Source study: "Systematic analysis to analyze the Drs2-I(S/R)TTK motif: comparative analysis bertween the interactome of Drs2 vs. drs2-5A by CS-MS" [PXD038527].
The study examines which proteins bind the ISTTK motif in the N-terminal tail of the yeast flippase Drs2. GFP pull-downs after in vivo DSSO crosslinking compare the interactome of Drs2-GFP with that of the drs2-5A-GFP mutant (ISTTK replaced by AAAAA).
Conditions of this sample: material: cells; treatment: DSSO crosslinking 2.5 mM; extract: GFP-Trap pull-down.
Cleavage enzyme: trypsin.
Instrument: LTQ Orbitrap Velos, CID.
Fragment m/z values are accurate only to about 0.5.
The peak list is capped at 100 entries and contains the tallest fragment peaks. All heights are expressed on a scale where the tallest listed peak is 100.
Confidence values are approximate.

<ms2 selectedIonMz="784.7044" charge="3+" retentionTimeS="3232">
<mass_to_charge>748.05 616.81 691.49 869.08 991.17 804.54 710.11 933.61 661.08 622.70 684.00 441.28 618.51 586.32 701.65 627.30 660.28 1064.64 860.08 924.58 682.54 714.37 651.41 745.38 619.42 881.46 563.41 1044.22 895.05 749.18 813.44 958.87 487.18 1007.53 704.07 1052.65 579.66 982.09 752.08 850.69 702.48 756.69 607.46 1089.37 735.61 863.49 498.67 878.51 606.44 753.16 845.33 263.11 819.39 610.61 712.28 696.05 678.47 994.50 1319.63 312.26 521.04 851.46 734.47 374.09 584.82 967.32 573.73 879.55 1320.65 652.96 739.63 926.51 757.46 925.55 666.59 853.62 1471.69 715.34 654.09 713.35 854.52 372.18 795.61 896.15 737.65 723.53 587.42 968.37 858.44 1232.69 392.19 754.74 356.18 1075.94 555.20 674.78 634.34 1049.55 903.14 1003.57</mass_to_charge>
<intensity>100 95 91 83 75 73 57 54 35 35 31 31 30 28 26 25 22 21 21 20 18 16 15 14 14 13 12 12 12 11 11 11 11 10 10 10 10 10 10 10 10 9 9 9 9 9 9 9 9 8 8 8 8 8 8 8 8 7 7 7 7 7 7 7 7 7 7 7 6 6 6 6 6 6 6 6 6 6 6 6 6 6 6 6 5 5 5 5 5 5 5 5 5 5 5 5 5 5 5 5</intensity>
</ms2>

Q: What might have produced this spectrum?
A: (-17.03)-QIFDEELIKQEDEEYRER
Confidence: secure, 99%

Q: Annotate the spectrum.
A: y11^2 748.05, y10^2 691.49, y13^2 869.08, y15^2 991.17, y12^2 804.54, y16^3 710.11, y14^2 933.61, y15^3 661.08, y14^3 622.70, b16^3 684.00, y6^2 441.28, y9-H2O^2 618.51, y9^2 627.30, y16^2 1064.64, y13-H2O^2 860.08, y14-H2O^2 924.58, y10-H2O^2 682.54, b6 745.38, y6 881.46, y8^2 563.41, b4 487.18, y13^3 579.66, y15-H2O^2 982.09, b17^2 1089.37, y6-H2O 863.49, y4^2 312.26, b12 1471.69, b3 372.18, b7 858.44

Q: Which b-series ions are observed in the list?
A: b3, b4, b6, b7, b12, b16 and b17.

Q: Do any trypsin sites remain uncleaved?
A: It contains 2, located after K9 and R16.

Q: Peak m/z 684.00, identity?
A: m/z 684.00 represents b16^3, namely the first 16 residues (QIFDEELIKQEDEEYR), charge 3+.